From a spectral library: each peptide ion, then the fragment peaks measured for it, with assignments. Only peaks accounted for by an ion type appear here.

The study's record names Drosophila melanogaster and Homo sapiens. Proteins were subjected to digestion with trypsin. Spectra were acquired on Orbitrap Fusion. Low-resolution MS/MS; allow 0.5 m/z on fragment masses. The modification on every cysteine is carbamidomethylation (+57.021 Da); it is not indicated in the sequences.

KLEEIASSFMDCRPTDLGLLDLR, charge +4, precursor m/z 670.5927
120.14 69 imm. F
175.13 12 y1
288.20 100 y2
315.28 7 y5++
403.19 25 y3
404.18 7 y3 13C
482.22 6 b4-H2O
500.22 12 b4
503.37 7 b9++
516.26 40 y4
517.29 15 y4 13C
613.31 28 b5
614.34 10 b5 13C
629.32 11 y5
684.34 17 b6
685.29 7 b6 13C
686.33 38 y6
687.35 17 y6 13C
715.02 72 y12++
771.39 11 b7
772.49 73 y13++
775.37 13 b13-H2O++
799.39 15 y7
800.31 9 y7 13C
838.05 93 y14++
858.32 19 b8
859.33 12 b8 13C
911.59 31 y15++
941.02 32 b16++
955.25 9 y16++
998.60 16 y17++
1005.47 13 b9
1006.39 9 b9 13C
1026.41 22 b18++
1082.72 10 b19++
1112.50 7 y10
Chance of being right: 99%

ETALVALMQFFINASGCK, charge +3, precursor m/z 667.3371
120.02 100 imm. F
146.97 20 y1
397.09 31 b4-H2O
415.10 27 b4
451.04 19 y4
514.19 17 b5
522.12 25 y5
567.22 26 b6-H2O
636.18 46 y6
749.22 30 y7
750.14 14 y7 13C
896.32 30 y8
1043.37 28 y9
1044.26 15 y9 13C
Chance of being right: 99%

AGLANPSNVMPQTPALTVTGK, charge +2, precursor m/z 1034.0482
129.04 16 b2 or y1-H2O
242.08 42 b3
305.13 24 y3
313.13 20 b4
404.20 18 y4
410.03 26 b5-NH3
427.09 37 b5
505.19 22 y5
618.28 17 y6
671.35 21 y7-H2O
689.17 22 y7
708.26 41 b8-NH3
725.12 16 b8
786.32 74 y8
807.28 28 b9-NH3
821.00 48 y16++
824.25 38 b9
825.33 23 b9 13C
887.52 34 y9
888.44 22 y9 13C
938.34 17 b10-NH3
955.41 33 b10
1094.48 18 y11-H2O
1112.51 100 y11
Chance of being right: 99%

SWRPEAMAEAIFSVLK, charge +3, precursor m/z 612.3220
120.08 37 imm. F
147.07 38 y1
159.05 20 imm. W
260.13 17 y2
359.25 15 y3
446.20 43 y4
447.32 18 y4 13C
465.36 56 b8++
529.55 19 b9++
555.15 26 y10++
565.40 14 b10++
593.27 100 y5
594.22 30 y5 13C
656.10 37 b5
706.34 76 y6
707.28 26 y6 13C
727.22 78 b6
728.22 44 b6 13C
777.35 61 y7
858.25 76 b7
859.20 37 b7 13C
906.39 28 y8
929.30 53 b8
930.12 37 b8 13C
977.42 24 y9
1058.24 37 b9
1129.37 17 b10
Chance of being right: 99%